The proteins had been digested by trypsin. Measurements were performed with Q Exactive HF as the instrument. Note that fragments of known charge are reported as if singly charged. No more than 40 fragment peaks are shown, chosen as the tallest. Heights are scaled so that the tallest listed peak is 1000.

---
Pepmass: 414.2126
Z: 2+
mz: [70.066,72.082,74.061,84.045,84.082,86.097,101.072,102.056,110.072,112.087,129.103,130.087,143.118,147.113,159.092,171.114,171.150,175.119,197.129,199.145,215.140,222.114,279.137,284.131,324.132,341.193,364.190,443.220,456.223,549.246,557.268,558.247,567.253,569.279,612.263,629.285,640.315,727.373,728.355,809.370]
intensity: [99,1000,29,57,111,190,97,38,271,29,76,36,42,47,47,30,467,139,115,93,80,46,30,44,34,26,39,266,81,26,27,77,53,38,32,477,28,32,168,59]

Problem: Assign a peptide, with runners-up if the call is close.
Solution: VVADHMR - firm

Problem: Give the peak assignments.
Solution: imm. V 72.082 | imm. H 110.072 | imm. R-NH3 112.087 | int. VA-CO 143.118 | int. VA 171.114 | a2 171.150 | y1 175.119 | b2 199.145 | int. ADH 324.132 | y3 443.220 | y4 558.247 | y5-NH3 612.263 | y5 629.285 | y6 728.355

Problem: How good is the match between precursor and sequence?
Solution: Error -1.6 ppm vs. calculated m/z 414.2133.

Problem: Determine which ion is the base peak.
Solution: m/z 72.082 corresponds to imm. V, i.e. the immonium ion of valine.

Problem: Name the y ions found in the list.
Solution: y1, y3, y4, y5 and y6.